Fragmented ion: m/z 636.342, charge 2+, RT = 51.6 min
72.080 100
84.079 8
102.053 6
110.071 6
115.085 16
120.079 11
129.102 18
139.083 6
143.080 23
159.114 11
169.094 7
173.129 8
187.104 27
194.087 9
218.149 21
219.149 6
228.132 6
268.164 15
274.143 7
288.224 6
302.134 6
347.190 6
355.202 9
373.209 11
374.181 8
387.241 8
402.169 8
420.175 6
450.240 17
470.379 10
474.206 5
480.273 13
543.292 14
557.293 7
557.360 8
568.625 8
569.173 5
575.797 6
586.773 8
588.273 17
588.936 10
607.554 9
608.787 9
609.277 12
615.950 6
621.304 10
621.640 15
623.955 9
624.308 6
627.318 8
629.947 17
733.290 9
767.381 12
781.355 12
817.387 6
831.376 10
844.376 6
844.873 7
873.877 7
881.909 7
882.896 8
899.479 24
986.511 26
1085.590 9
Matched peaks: 218.15: y2 +AK, 899.48: y8, 450.24: y8^2, 986.51: y9 +S, 1085.59: y10 +V, 543.29: y10^2, 187.10: b2 +VS, 373.21: b4 +VS, 129.10: y1-H2O, 557.29: y5-H2O, 169.09: b2-H2O, 268.16: b3-H2O, 355.20: b4-H2O, 159.11: a2, 72.08: V immonium, 84.08: K-NH3 immonium
Best candidate: VSVSPLNLEDAK
Confidence: 0.90
Monoisotopic mass: 1270.6769 Da | Intensity explained: 43% | Cleavages seen: 4 of 11 | Neutral mass: 1270.669 Da

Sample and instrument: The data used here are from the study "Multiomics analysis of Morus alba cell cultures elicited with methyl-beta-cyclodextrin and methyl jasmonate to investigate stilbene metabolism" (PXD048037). Material from Morus alba was analysed. Experimental condition: material: suspension culture cells; extract: total protein, phenol extraction, tryptic digest. Digestion of the proteins employed trypsin. MS instrument: 6550 iFunnel Q-TOF LC/MS | fragmentation: CID.